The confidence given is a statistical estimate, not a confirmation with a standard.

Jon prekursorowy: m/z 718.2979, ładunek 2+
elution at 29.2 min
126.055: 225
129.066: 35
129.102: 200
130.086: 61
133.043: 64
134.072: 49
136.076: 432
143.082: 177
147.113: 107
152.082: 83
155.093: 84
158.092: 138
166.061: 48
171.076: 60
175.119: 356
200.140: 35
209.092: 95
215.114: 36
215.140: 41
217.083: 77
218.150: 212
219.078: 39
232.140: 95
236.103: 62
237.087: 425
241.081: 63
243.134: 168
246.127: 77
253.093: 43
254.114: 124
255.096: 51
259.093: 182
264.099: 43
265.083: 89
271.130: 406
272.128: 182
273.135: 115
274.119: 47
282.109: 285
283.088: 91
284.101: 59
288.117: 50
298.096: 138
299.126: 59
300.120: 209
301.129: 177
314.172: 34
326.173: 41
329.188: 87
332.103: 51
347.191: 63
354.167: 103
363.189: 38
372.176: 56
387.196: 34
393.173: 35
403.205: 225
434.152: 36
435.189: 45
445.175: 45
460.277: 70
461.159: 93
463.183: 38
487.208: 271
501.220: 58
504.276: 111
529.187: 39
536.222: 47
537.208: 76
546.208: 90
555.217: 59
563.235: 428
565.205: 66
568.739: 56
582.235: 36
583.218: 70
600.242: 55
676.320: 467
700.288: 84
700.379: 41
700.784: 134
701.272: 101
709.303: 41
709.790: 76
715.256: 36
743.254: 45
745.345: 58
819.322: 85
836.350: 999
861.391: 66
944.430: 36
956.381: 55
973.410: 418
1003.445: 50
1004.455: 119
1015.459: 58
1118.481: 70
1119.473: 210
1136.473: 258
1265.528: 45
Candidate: [+42.0106]-QEYHC[+57.0215]IC[+57.0215]GNGR, probability 75%
Explained peaks: 133.043 immonium C(cam); 136.076 immonium Y; 143.082 a1+; 158.092 y1-NH3+; 171.076 b1+; 175.119 y1+; 215.114 y2-NH3+; 232.140 y2+; 272.128 a2+; 273.135 int. YH-CO; 282.109 b2-H2O+; 298.096 int. HC[+57.0215]; 300.120 b2+; 301.129 int. YH; 332.103 int. C[+57.0215]GN; 403.205 y4+; 434.152 int. C[+57.0215]IC[+57.0215]; 435.189 a3+; 445.175 b3-H2O+; 461.159 int. YHC[+57.0215]; 463.183 b3+; 487.208 y8++; 546.208 y5-NH3+; 563.235 y5+; 568.739 y9++; 582.235 b4-H2O+; 583.218 b4-NH3+; 600.242 b4+; 676.320 y6+; 819.322 y7-NH3+; 836.350 y7+; 956.381 y8-NH3+; 973.410 y8+; 1136.473 y9+

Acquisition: Protein cleavage by trypsin. The instrument in this experiment was Q Exactive; ions were fragmented by HCD.